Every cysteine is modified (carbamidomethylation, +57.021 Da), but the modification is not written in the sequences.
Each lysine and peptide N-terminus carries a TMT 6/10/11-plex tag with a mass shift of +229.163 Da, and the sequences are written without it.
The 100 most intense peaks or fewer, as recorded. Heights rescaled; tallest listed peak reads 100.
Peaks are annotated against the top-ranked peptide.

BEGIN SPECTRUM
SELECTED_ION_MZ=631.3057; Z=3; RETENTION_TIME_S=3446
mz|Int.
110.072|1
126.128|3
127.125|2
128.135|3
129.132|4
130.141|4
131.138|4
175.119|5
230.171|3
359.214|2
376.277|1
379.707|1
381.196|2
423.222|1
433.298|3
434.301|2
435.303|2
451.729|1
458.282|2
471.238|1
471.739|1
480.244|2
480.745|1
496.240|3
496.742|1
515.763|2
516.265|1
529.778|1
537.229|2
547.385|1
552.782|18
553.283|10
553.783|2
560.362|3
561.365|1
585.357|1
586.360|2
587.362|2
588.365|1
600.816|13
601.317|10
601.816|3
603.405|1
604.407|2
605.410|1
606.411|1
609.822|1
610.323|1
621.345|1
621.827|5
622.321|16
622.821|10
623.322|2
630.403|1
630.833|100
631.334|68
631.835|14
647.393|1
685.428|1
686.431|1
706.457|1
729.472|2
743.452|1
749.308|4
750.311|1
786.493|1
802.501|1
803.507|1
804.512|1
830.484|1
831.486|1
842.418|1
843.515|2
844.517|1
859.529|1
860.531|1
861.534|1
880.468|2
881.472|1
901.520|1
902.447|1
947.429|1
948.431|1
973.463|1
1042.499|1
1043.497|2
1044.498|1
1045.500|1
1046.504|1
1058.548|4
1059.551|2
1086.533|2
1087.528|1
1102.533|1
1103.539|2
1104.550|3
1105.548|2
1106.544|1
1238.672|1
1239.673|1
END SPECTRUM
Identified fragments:
175.119: y1
749.308: y6
131.138: reporter ion
130.141: reporter ion
129.132: reporter ion
230.171: tag ion
128.135: reporter ion
126.128: reporter ion
127.125: reporter ion
480.244: b6++
515.763: b7++
458.282: b2
537.229: y4
621.345: b3
471.238: b6-H2O++
516.265: b7++ iso1
750.311: y6 iso1
110.072: imm. H
471.739: b6-H2O++ iso1
379.707: b4++
423.222: b5++
480.745: b6++ iso1
Best match: IDYHSNAIPDMACR
Confidence: strong, 90%
Mods: only the fixed ones; Monoisotopic mass: 1890.8919 Da; Precursor error: +1.8 ppm; Share of listed intensity explained: 12%; Backbone bonds with an ion: 9 of 13; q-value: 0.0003; Precursor neutral mass: 1890.895 Da; Order taken from the database: I1-D2, P9-D10, M11-C13

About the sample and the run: Organism: Arabidopsis thaliana. Experimental condition: strain: Col-4; material: seedlings; genotype: wild type; medium: half-strength Murashige and Skoog, 1% sucrose, agar; fraction: 5. Protease for the digest: trypsin. Tandem mass spectra were obtained on Orbitrap Fusion Lumos by means of HCD fragmentation.